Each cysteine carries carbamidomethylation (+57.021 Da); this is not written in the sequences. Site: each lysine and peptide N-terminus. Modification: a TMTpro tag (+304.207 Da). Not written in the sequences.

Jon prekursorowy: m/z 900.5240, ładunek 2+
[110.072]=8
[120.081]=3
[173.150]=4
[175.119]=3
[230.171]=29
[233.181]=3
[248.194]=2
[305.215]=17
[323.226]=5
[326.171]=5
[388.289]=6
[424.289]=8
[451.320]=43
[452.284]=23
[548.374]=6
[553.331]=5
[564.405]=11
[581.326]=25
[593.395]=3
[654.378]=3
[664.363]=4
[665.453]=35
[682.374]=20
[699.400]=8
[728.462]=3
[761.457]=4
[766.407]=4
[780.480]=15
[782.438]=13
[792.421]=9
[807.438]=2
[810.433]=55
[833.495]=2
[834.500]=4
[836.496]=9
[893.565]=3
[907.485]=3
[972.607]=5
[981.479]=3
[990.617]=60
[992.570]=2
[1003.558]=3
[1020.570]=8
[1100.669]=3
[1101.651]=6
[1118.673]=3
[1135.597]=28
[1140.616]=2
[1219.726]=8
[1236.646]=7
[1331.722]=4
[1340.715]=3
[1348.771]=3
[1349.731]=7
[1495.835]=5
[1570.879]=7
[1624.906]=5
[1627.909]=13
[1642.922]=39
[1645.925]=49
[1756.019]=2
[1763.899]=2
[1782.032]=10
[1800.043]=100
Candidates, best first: {"FETQPLDTLK": "75%", "FETQPLDTIK": "25%"}
The sequence fits with Ile and with Leu.
Fragment assignments under the best match:
451.32: y1
564.41: y2
665.45: y3
780.48: y4
893.57: y5
990.62: y6
1118.67: y7
1219.73: y8
1348.77: y9
452.28: b1
581.33: b2
682.37: b3
810.43: b4
907.49: b5
1020.57: b6
1135.60: b7
1236.65: b8
1349.73: b9
972.61: y6-H2O
1100.67: y7-H2O
1101.65: y7-NH3
664.36: b3-H2O
792.42: b4-H2O
1331.72: b9-H2O
424.29: a1
553.33: a2
654.38: a3
782.44: a4
992.57: a6
1800.04: p
326.17: int. PLD
120.08: Imm-F
305.22: cleaved tag

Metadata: organism=Python bivittatus. Conditions of this sample: material: heart ventricle tissue; mixed: pooled feeding timepoints (TMT multiplex). Digestion enzyme: trypsin. Acquisition instrument: Q Exactive HF-X. Peaks come from MaxQuant's processed lists, in which most multiply charged fragments are given as 1+.